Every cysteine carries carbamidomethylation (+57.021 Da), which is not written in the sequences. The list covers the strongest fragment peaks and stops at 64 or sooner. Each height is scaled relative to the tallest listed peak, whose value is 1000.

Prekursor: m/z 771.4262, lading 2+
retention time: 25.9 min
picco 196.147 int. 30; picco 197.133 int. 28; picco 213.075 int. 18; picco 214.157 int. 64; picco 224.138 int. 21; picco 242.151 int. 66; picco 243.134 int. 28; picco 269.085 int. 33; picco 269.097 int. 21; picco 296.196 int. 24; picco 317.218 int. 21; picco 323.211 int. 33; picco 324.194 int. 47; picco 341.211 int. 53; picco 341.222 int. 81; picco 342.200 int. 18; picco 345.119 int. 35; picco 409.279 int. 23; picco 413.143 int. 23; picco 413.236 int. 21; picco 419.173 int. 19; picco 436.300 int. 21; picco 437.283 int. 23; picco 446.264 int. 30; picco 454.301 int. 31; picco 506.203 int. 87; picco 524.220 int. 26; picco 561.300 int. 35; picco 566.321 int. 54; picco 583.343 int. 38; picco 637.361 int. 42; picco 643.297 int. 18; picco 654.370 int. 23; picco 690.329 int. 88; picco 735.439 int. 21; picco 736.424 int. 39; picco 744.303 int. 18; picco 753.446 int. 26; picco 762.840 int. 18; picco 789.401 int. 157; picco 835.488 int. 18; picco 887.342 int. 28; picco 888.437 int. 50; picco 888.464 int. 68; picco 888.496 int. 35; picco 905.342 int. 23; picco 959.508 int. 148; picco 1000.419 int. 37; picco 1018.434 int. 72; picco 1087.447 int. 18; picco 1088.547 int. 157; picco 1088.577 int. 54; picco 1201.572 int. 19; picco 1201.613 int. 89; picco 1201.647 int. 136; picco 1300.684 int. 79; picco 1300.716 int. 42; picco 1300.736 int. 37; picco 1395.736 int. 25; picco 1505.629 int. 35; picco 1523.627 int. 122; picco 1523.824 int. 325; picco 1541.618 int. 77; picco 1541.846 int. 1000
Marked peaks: 214.157 [a2] | 224.138 [b2-H2O] | 242.151 [b2] | 317.218 [y3] | 323.211 [b3-H2O] | 324.194 [b3-NH3] | 341.222 [b3] | 342.200 [int. VIE] | 436.300 [b4-H2O] | 437.283 [b4-NH3] | 446.264 [y4] | 454.301 [b4] | 566.321 [b5-NH3] | 583.343 [b5] | 637.361 [b6-NH3] | 654.370 [b6] | 690.329 [y6] | 735.439 [b7-H2O] | 736.424 [b7-NH3] | 753.446 [b7] | 789.401 [y7] | 835.488 [b8-NH3] | 888.464 [y8] | 959.508 [y9] | 1088.547 [y10] | 1201.647 [y11] | 1300.684 [y12] | 1395.736 [b13] | 1541.846 [parent]
First choice: QLVIEAVVEDEAVK 0.99
PTMs: none
Formula: C68H116N16O24
Calculated monoisotopic mass: 1540.8348 Da
Precursor mass error: +1.9 ppm
Order taken from the database: Q1-L2, E9-D10, A12-V13

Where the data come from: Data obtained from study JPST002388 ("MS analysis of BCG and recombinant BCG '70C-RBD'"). Sample conditions: organism: Mycobacterium bovis BCG; medium: Sauton medium; extract: SDS-PAGE gel band, in-gel trypsin digest. Proteolysis: trypsin. Instrument used: TripleTOF 5600.